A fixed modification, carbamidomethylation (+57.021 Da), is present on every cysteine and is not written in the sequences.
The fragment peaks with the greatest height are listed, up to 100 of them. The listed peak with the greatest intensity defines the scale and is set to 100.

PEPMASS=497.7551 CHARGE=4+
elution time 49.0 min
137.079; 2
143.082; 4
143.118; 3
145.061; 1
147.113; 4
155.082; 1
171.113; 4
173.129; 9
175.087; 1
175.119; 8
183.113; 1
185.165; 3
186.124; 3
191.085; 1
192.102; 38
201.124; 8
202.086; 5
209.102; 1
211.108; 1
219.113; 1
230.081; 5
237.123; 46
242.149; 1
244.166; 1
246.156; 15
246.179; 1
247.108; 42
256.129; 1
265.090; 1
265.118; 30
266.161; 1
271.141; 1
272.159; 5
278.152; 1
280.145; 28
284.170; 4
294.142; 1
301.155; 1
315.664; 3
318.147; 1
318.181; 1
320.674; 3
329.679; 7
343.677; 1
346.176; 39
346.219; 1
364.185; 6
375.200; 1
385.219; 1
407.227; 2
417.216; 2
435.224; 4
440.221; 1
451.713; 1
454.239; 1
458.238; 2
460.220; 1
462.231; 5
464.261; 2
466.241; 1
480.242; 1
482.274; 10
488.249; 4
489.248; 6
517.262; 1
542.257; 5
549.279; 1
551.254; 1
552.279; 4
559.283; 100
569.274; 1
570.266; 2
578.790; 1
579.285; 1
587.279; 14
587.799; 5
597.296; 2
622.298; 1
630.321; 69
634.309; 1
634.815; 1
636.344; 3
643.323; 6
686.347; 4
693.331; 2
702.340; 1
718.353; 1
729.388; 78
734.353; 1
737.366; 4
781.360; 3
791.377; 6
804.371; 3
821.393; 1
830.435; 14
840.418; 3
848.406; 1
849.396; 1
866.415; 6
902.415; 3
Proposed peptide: SGGKQEVQAALQGHDPTHK (confidence 0.90)
PTMs: none | Formula: C83H134N28O29 | Precursor mass error: +2.1 ppm | Backbone bonds with an ion: 14 of 18 | Peptide ends: one end was not made by the enzyme | Order taken from the database: S1-G2, G3-Q5, A10-L11
Identified fragments:
m/z 145.061: b2
m/z 147.113: y1
m/z 266.161: y2-H2O
m/z 284.170: y2
m/z 294.142: b6 2+
m/z 343.677: b7 2+
m/z 385.219: y3
m/z 440.221: b5-H2O
m/z 451.713: y8-NH3 2+
m/z 458.238: b5
m/z 460.220: y8 2+
m/z 464.261: y4-H2O
m/z 482.274: y4
m/z 552.279: y10 2+
m/z 559.283: a6
m/z 569.274: b6-H2O
m/z 578.790: y11-H2O 2+
m/z 579.285: y5-H2O
m/z 587.279: b6
m/z 587.799: y11 2+
m/z 597.296: y5
m/z 643.323: y12-NH3 2+
m/z 686.347: b7
m/z 734.353: y6
m/z 791.377: y7
m/z 821.393: y15-NH3 2+
m/z 902.415: y8-NH3

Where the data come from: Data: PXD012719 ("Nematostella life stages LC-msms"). Sample source (organism): Nematostella vectensis. Proteins were digested with trypsin. Instrument: Q Exactive; fragmentation: HCD.